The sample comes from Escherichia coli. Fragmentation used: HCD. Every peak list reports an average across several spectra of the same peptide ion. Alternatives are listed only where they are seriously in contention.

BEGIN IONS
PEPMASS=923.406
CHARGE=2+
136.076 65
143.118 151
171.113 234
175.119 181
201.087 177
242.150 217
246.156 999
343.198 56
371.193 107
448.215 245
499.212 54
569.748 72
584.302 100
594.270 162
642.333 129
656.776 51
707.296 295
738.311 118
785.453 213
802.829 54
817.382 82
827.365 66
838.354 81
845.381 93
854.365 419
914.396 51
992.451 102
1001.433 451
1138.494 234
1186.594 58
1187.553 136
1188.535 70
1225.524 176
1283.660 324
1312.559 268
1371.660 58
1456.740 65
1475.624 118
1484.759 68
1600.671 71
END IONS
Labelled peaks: 175.12: y1 +R; 246.16: y2 +A; 448.22: y4 +SD; 707.30: y7 +GSD; 854.37: y8 +F; 1001.43: y9 +F; 1138.49: y10 +H; 569.75: y10 2+; 1225.52: y11 +S; 1312.56: y12 +S; 656.78: y12 2+; 1475.62: y13 +Y; 738.31: y13 2+; 802.83: y14 2+ +E; 838.35: y15 2+ +A; 171.11: b2 +GL; 242.15: b3 +A; 371.19: b4 +E; 845.38: b8; 992.45: b9 +F; 827.37: b8-H2O; 143.12: a2; 343.20: a4; 817.38: a8; 914.40: p-H2O 2+; 201.09: AE internal; 136.08: Imm-Y
Proposed peptide: GLAEYSSHFFGSDSDAR (very high, 99%)
Monoisotopic mass: 1844.7966 Da
Matched intensity: 77%
Stretches of unproven order: G1-L2, G11-D13, S14-D15